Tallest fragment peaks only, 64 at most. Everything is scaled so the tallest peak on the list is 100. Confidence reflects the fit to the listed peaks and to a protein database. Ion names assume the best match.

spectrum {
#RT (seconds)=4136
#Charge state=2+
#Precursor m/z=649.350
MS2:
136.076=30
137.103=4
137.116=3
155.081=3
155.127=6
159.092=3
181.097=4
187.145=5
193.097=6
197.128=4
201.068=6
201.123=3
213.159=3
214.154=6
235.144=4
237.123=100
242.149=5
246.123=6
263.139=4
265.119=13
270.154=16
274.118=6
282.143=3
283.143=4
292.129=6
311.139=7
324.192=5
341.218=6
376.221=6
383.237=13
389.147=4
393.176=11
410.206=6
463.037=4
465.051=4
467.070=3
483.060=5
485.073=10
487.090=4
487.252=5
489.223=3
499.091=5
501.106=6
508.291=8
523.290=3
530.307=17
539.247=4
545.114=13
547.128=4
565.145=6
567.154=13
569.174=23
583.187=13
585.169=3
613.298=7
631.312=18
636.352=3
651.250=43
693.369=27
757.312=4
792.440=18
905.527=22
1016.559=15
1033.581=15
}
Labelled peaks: imm Y = 136.076 | y1-H2O = 137.116 | y1 = 155.127 | int. LV = 213.159 | int. QL-CO = 214.154 | int. VY-CO = 235.144 | a2 = 237.123 | int. QL = 242.149 | int. VY = 263.139 | b2 = 265.119 | y2 = 270.154 | int. YF-CO = 283.143 | int. YQ = 292.129 | int. YF = 311.139 | int. QLV = 341.218 | int. LVY = 376.221 | y3 = 383.237 | b3 = 393.176 | int. VYF = 410.206 | y8-H2O++ = 508.291 | int. LVYF = 523.290 | y4 = 530.307 | int. YFLD = 539.247 | y5 = 693.369 | y6 = 792.440 | y7 = 905.527 | y8-NH3 = 1016.559 | y8 = 1033.581
Proposed peptide: TYQLVYFLDK(+8) (very high, 99%)
Calculated mass: 1296.6845 Da; Cleavages seen: 8 of 9; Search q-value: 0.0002; Taxon: Homo sapiens; Observed mass: 1296.685 Da

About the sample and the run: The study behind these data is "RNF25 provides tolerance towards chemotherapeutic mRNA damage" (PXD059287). The sample comes from Homo sapiens. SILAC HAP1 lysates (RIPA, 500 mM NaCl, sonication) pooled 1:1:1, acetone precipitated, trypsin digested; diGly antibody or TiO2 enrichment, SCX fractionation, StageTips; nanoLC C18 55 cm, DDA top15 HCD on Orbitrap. The sample: strain: HAP1; material: cells; dose: 5 µM; time: 4 hours; extract: diGly (ubiquitin remnant) peptide enrichment. Proteolysis: trypsin. Peptides were fragmented with HCD and the spectra were recorded on Q Exactive Plus.